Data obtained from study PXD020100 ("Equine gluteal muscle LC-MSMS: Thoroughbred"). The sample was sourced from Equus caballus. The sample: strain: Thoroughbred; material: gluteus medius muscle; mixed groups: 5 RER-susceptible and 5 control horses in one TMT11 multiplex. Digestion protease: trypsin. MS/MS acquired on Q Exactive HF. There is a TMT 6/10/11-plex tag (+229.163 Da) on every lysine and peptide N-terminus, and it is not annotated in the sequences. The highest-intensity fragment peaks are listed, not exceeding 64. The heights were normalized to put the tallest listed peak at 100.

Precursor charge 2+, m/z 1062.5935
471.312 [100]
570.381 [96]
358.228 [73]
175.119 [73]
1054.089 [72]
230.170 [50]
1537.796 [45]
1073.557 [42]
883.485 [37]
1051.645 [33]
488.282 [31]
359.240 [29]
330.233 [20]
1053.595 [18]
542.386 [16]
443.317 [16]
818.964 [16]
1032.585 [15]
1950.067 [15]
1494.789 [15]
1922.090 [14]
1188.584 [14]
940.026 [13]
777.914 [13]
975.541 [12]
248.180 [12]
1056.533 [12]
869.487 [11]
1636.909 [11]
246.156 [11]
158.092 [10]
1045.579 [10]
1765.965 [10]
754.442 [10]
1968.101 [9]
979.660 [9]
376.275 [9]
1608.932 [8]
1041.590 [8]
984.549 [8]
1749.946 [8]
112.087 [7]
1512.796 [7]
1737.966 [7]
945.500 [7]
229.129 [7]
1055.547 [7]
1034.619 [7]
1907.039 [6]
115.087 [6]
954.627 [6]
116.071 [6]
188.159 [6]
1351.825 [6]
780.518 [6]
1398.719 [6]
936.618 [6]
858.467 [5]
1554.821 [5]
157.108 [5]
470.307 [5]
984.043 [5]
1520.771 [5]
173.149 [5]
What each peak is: y1 +R = 175.12 | y2 +A = 246.16 | y3 +L = 359.24 | y4 +E = 488.28 | y7 +LQE = 858.47 | y8 +S = 945.50 | y9 +Q = 1073.56 | y10 +D = 1188.58 | y13 +PIR = 1554.82 | y13²⁺ = 777.91 | b1 +Q = 358.23 | b2 +L = 471.31 | b3 +V = 570.38 | b5 +PI = 780.52 | b6 +R = 936.62 | b7 +D = 1051.65 | b11²⁺ = 754.44 | b12 +E = 1636.91 | b12²⁺ = 818.96 | b13 +E = 1765.97 | b13²⁺ = 883.49 | b14²⁺ +L = 940.03 | b15 +A = 1950.07 | b15²⁺ = 975.54 | y1-H2O = 157.11 | y1-NH3 = 158.09 | y2-NH3 = 229.13 | y9-H2O = 1055.55 | y9-NH3 = 1056.53 | y13-NH3 = 1537.80 | y15-NH3 = 1749.95 | b7-NH3 = 1034.62 | a1 = 330.23 | a2 = 443.32 | a3 = 542.39 | a12 = 1608.93 | a13 = 1737.97 | a15 = 1922.09 | precursor-H2O²⁺ = 1053.60 | precursor-NH3²⁺ = 1054.09 | Imm-R-NH3 = 112.09 | cleaved tag = 230.17
Hits: {"QLVPIRDQSLQEELAR": "99%"}
Chemical formula: C89[13C]4H159N26[15N]O29
Mass error: -8.3 ppm
Backbone bonds with an ion: 13 of 15
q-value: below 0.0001
Source protein: F-actin cross-linking protein (ACTN2, F6R1M6)
Species: Equus caballus
Order not shown by the fragments: P4-I5, L10-Q11